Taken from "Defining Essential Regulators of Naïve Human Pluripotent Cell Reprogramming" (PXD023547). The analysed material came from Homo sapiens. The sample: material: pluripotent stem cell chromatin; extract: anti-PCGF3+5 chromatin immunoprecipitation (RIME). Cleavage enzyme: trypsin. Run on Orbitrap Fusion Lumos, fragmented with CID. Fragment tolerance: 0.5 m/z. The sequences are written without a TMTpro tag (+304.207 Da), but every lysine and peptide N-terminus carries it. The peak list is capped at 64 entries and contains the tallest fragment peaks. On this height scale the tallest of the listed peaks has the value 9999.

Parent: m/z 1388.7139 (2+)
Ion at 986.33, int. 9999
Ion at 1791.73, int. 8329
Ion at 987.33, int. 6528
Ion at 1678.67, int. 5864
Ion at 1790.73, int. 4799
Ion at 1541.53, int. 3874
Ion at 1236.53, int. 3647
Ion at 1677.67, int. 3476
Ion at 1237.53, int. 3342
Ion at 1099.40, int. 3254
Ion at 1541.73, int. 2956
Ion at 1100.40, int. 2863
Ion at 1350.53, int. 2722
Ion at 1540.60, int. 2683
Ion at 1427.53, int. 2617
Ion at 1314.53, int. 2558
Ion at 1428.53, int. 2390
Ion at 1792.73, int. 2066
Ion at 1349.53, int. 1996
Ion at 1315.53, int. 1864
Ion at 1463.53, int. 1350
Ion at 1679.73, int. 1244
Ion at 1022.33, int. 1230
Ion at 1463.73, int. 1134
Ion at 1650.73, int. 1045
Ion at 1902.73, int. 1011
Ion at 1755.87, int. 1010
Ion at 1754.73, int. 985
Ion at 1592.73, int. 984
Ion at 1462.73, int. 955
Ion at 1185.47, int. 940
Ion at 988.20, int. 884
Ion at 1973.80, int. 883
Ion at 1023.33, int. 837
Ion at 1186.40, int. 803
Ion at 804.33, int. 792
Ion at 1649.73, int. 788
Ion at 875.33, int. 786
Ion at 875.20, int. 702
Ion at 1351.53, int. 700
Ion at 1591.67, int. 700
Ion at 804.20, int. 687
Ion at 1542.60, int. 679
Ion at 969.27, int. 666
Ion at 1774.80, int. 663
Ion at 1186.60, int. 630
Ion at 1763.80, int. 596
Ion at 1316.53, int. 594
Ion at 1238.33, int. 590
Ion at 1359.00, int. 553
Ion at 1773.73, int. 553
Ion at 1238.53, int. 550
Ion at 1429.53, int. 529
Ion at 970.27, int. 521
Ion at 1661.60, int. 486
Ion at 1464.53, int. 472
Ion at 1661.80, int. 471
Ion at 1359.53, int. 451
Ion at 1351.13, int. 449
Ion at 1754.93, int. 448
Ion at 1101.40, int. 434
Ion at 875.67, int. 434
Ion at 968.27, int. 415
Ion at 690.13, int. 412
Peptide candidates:
* EQQNAFYEILHLPNLTEEQR - 0.99
Molecular formula: C117[13C]7H191N31[15N]2O39
Theoretical neutral mass: 2775.4152 Da
Bonds covered: 10 of 19
Protein: Immunoglobulin G-binding protein A (spa, P38507)
Taxon: Staphylococcus aureus
Fragment annotation: 690.13: b3, 804.33: b4, 875.33: b5, 968.27: y8-H2O, 969.27: y8-NH3, 970.27: y8-NH3 isotope, 986.33: y8, 987.33: y8 isotope, 1022.33: b6, 1023.33: b6 isotope, 1099.40: y9, 1100.40: y9 isotope, 1185.47: b7, 1186.40: b7 isotope, 1236.53: y10, 1237.53: y10 isotope, 1314.53: b8, 1315.53: b8 isotope, 1349.53: y11, 1427.53: b9, 1428.53: b9 isotope, 1462.73: y12, 1540.60: b10, 1591.67: y13, 1649.73: a11, 1677.67: b11, 1754.73: y14, 1773.73: b12-NH3, 1774.80: b12-NH3 isotope, 1790.73: b12